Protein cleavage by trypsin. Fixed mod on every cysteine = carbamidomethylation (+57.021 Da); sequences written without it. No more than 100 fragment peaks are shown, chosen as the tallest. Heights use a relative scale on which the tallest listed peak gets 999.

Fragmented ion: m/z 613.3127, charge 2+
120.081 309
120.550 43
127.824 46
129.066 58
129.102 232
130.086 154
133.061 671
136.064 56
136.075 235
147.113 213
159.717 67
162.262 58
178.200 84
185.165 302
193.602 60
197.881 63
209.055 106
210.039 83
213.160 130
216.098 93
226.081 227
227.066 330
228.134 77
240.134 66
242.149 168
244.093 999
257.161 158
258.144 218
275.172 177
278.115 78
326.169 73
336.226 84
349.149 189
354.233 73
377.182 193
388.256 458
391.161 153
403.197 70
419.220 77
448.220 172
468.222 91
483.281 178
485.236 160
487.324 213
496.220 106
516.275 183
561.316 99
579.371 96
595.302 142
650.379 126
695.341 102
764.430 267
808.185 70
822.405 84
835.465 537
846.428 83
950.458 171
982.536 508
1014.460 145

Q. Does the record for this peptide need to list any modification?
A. Modifications to report: none.

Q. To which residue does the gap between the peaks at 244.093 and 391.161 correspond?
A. Gap 147.068: phenylalanine (F), residue mass 147.068.

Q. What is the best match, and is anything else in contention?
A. DQFANYVIQK - 0.99

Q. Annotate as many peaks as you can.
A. y1 (147.11); y2 (275.17); y3 (388.26); y4 (487.32); y6 (764.43); y7 (835.47); y8 (982.54); b2 (244.09); b3 (391.16); y1-H2O (129.10); y1-NH3 (130.09); y2-H2O (257.16); y2-NH3 (258.14); b2-H2O (226.08); b2-NH3 (227.07); a2 (216.10); int VI-CO (185.17); int VI (213.16); int IQ (242.15); int NY (278.12); int ANY (349.15); int NYV (377.18); int ANYV (448.22); int FANY (496.22); immonium F (120.08); immonium Y (136.08)

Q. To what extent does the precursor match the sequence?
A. Since the calculated m/z is 613.3142, the error works out to -2.5 ppm.

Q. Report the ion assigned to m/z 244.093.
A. It is b2 at m/z 244.093: the first 2 residues (DQ), charge 1+.